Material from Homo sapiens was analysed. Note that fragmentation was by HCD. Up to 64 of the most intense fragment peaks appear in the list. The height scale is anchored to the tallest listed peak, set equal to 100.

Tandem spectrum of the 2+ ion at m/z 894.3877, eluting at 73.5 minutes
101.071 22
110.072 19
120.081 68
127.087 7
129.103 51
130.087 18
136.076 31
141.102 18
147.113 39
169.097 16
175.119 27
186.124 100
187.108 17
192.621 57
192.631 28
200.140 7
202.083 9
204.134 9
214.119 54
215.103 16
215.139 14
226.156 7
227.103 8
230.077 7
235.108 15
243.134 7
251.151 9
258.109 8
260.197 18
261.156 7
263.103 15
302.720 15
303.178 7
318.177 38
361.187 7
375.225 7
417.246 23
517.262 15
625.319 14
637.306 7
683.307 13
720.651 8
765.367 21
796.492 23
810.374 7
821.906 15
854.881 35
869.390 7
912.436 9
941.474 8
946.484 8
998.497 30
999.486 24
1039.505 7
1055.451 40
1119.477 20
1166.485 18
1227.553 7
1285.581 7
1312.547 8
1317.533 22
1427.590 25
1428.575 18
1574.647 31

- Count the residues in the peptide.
  It contains 15 residues.

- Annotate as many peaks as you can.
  {"147.113": "y1 +K", "260.197": "y2 +L", "375.225": "y3 +D", "625.319": "y5 +SY", "869.390": "y7 +ED", "1055.451": "y9 +GE", "1312.547": "y11 +EQ", "1427.590": "y12 +D", "1574.647": "y13 +F", "214.119": "b2 +NV", "361.187": "b3 +F", "129.103": "y1-H2O", "130.087": "y1-NH3", "1166.485": "y10-NH3", "186.124": "a2", "101.071": "Q immonium", "120.081": "F immonium", "136.076": "Y immonium"}

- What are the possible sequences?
  NVFDEQGEEDSYDLK
Est. probability: 99%